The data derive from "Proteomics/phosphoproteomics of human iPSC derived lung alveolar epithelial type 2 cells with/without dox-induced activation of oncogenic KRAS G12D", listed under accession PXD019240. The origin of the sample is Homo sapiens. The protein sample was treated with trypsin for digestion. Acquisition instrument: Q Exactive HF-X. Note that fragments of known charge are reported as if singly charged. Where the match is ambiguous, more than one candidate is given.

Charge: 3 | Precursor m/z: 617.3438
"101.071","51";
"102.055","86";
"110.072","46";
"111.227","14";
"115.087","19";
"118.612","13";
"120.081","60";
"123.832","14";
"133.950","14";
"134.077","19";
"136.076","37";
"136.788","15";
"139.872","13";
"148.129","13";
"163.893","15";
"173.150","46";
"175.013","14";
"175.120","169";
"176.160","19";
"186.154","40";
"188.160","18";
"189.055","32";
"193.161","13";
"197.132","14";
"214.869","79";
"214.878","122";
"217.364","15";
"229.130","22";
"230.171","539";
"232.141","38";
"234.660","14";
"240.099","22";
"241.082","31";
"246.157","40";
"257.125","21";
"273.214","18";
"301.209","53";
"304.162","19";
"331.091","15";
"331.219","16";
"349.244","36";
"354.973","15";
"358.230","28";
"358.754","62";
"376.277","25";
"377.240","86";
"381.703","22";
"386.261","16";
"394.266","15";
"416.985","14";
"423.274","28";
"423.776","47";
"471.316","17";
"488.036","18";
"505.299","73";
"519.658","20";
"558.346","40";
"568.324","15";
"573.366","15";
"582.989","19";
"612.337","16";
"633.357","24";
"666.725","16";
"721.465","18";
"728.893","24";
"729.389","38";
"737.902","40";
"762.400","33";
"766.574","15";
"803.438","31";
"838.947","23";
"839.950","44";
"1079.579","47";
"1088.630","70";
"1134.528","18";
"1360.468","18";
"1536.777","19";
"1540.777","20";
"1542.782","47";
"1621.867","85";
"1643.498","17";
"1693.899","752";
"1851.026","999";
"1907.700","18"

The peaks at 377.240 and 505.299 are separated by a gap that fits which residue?
Spacing 128.059 -> glutamine (Q), residue mass 128.059.

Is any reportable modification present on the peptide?
Affirmative: a TMT 6/10/11-plex tag on the N-terminus and a TMT 6/10/11-plex tag on K9.

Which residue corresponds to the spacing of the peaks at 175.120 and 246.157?
They sit 71.037 apart, and that matches alanine (A) (residue mass 71.037).

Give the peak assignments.
101.071 -> Q immonium; 102.055 -> E immonium; 120.081 -> F immonium; 175.120 -> y1; 229.130 -> y2-17; 230.171 -> whole tag; 246.157 -> y2; 349.244 -> a1; 358.754 -> y4^2; 377.240 -> b1; 423.274 -> y5^2; 505.299 -> b2; 633.357 -> b3; 762.400 -> b4; 1088.630 -> y7; 1134.528 -> b7

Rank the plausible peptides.
[+229.1629]-FQQENEELK[+229.1629]AR, 99%

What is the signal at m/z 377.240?
m/z 377.240 is due to b1, that is, the first residue (F), charge 1+.

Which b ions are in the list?
b1, b2, b3, b4 and b7.